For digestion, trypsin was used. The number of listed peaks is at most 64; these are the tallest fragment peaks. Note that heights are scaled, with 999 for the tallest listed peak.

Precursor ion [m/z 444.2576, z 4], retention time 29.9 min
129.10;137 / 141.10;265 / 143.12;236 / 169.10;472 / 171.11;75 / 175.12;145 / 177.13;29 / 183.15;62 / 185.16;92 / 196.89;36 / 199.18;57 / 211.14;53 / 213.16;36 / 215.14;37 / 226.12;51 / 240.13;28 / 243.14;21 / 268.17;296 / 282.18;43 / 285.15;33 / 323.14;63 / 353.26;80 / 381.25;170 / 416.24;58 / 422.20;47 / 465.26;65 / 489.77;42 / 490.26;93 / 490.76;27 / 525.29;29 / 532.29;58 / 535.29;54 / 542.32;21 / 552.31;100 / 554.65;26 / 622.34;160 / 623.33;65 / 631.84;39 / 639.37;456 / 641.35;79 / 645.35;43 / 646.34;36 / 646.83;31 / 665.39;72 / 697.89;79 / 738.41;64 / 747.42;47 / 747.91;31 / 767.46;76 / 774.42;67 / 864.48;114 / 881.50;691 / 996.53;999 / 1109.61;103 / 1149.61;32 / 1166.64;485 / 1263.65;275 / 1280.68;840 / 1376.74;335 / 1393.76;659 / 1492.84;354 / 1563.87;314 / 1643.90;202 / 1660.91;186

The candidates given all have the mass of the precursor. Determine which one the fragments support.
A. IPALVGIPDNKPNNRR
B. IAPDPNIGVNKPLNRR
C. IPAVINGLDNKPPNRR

C
The b and y ion matches total 8 for A, 5 for B and 18 for C.

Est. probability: 0.99
Annotated peaks: y1 (175.12), y4 (542.32), y5 (639.37), y6 (767.46), y7 (881.50), y8 (996.53), y9 (1109.61), y10 (1166.64), y11 (1280.68), y12 (1393.76), y12^3+ (465.26), y13 (1492.84), y14 (1563.87), y15 (1660.91), b2 (211.14), b3 (282.18), b4 (381.25), b7 (665.39), y4-NH3 (525.29), y5-NH3 (622.34), y7-NH3 (864.48), y8-H2O^2+ (489.77), y8-NH3^2+ (490.26), y10-NH3 (1149.61), y11-NH3 (1263.65), y11-H2O^2+ (631.84), y12-NH3 (1376.74), y13-NH3^2+ (738.41), y15-NH3 (1643.90), a2 (183.15), a4 (353.26), internal PA-CO (141.10), internal AV-CO (143.12), internal PA (169.10), internal AV (171.11), internal VI-CO (185.16), internal VI (213.16), internal PAV (268.17), internal ING (285.15), internal PAVING (552.31)